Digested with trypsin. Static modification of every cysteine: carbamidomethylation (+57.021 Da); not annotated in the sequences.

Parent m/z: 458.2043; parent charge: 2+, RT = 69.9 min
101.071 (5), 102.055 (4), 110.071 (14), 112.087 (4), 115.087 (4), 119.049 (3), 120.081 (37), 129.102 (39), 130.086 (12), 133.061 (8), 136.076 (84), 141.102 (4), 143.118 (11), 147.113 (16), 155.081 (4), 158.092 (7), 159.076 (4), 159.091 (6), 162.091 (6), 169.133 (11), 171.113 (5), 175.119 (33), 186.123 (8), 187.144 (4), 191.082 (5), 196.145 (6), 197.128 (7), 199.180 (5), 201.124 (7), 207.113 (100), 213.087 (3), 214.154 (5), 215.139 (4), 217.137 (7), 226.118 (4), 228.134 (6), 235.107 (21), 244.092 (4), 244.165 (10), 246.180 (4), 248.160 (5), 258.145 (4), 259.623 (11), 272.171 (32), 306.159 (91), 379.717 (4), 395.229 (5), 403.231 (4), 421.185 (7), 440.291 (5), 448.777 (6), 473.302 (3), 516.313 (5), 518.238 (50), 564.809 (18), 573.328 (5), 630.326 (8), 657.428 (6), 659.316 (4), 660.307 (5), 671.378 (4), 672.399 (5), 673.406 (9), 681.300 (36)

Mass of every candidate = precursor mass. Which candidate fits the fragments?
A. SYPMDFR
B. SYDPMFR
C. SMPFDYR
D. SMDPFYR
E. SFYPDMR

Answer: E (SFYPDMR). Totals of matched b and y ions: 1 for A, 1 for B, 1 for C, 1 for D and 7 for E.

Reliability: 0.98
Peak labels: 207.113 a2; 306.159 y2; 136.076 imm(Y); 518.238 y4; 120.081 imm(F); 681.300 y5; 175.119 y1; 235.107 b2; 259.623 y4++; 158.092 y1-NH3; 421.185 y3; 112.087 imm(R-NH3); 213.087 int(PD)